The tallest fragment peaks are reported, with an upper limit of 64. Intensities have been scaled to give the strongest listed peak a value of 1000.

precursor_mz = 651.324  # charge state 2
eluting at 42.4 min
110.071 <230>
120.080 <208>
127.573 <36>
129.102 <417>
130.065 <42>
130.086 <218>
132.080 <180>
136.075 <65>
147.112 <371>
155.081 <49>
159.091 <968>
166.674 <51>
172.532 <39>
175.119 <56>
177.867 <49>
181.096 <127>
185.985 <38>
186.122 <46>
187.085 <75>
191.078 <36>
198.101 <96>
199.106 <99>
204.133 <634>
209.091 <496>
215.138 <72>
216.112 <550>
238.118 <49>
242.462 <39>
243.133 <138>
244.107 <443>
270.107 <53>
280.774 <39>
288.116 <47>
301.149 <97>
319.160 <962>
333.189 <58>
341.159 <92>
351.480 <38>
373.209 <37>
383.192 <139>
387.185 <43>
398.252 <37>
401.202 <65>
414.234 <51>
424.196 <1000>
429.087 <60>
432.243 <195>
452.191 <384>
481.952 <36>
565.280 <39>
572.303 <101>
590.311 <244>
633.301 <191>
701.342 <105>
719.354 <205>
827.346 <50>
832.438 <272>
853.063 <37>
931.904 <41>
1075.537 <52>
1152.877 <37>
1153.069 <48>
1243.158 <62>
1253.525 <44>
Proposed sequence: EPGWLEGTLN(deam)GK - 0.99
Modified residues: deamidation on N10 | Chemical formula: C58H88N14O20 | Theoretical neutral mass: 1300.6299 Da
Assigned peaks:
y1-H2O: 129.102
y1-NH3: 130.086
y1: 147.112
int PG: 155.081
immonium W: 159.091
y2-H2O: 186.122
a2: 199.106
y2: 204.133
b2-H2O: 209.091
int TL: 215.138
int GW-CO: 216.112
int LE: 243.133
int GW: 244.107
int EGT-H2O: 270.107
int EGT: 288.116
y3-H2O: 301.149
y3: 319.160
int PGW: 341.159
int GTLN(deam): 387.185
int LEGT: 401.202
y4-H2O: 414.234
y4: 432.243
b4-H2O: 452.191
b5-H2O: 565.280
y6-H2O: 572.303
y6: 590.311
y7-H2O: 701.342
y7: 719.354
y8: 832.438
y10: 1075.537

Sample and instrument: The biological source of the sample is Homo sapiens. Recorded for this sample: clinical group: histologically normal; time: adult; material: platelets; extract: basic reversed-phase peptide fractionation; method: basic reversed-phase fractionation, LTQ Orbitrap Velos; fraction: 15. The enzyme used for digestion was trypsin. How were the ions fragmented? By HCD.